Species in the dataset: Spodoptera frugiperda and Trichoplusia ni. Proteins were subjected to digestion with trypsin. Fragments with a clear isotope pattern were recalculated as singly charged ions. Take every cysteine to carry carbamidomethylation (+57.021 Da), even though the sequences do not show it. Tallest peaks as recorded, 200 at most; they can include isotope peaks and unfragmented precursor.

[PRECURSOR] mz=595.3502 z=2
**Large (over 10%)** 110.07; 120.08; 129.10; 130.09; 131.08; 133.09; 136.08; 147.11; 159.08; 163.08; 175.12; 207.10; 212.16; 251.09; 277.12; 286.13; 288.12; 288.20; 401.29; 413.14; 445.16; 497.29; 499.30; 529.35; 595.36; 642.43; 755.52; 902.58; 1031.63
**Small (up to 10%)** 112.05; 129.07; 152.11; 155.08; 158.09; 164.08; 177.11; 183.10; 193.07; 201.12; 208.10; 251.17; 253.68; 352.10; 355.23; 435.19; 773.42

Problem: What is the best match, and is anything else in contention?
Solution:
1. SAEFLLQLLR, probability 0.99

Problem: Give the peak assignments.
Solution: a2 = 131.08, b2 = 159.08, Imm-F = 120.08, y5 = 642.43, y7 = 902.58, y1 = 175.12, b3 = 288.12, y4 = 529.35, y6 = 755.52, y8 = 1031.63, y2 = 288.20, internal EF = 277.12, y3 = 401.29, b4 = 435.19, internal LLQ = 355.23, y1-NH3 = 158.09

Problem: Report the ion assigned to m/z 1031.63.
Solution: That's y8 at m/z 1031.63, in other words the last 8 residues (EFLLQLLR), charge 1+.

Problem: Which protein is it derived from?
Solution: Large ribosomal subunit protein uL22 (LOC118274213, A0A2H1WTK7, Spodoptera frugiperda), residues 87 to 96; number of other genes with the same peptide: 1.

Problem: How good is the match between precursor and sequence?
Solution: Since the calculated m/z is 595.3506, the error works out to -0.7 ppm.